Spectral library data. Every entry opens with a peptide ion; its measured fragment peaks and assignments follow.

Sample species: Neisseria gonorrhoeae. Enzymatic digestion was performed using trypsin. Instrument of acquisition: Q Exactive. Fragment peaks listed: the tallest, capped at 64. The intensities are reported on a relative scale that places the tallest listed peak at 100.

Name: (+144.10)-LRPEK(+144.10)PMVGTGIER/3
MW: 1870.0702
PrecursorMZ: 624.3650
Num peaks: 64
112.087 1 immonium R-NH3
145.109 3 intact tag
158.092 1 y1-NH3
175.119 8 y1
227.214 8
228.183 1
231.203 9
269.124 1
287.135 1 y2-NH3
291.214 1
372.274 2
397.268 2 b2-NH3
414.294 4 b2
430.241 1
474.268 1 y4
499.298 1 int PEK(+144.10)
575.314 2 y5
609.693 1
612.397 1 a4
632.336 12 y6
640.389 6 b4
657.417 2
731.404 8 y7
742.953 1
862.445 3 y8
867.568 2
884.593 6 a5
894.542 1
895.545 3
912.589 12 b5
959.499 16 y9
992.615 1 b6-NH3
1009.641 4 b6
1064.683 3
1087.594 2
1095.655 2
1112.695 10
1123.653 2 b7-NH3
1140.684 13 b7
1211.757 6 a8
1231.683 4
1239.750 5 b8
1247.721 3
1296.773 3 b9
1313.684 6
1353.797 1
1369.820 1 a10
1379.805 3 b10-H2O
1397.818 3 b10
1410.824 2
1436.819 3 b11-H2O
1454.841 10 b11
1457.803 11 y12
1539.924 3 a12
1567.920 2 b12
1596.865 2 y13-NH3
1696.968 4 b13
1709.953 6
1726.976 36
1828.059 2
1853.064 4
1854.055 21
1869.072 10
1871.078 100 prec
Est. probability: 99%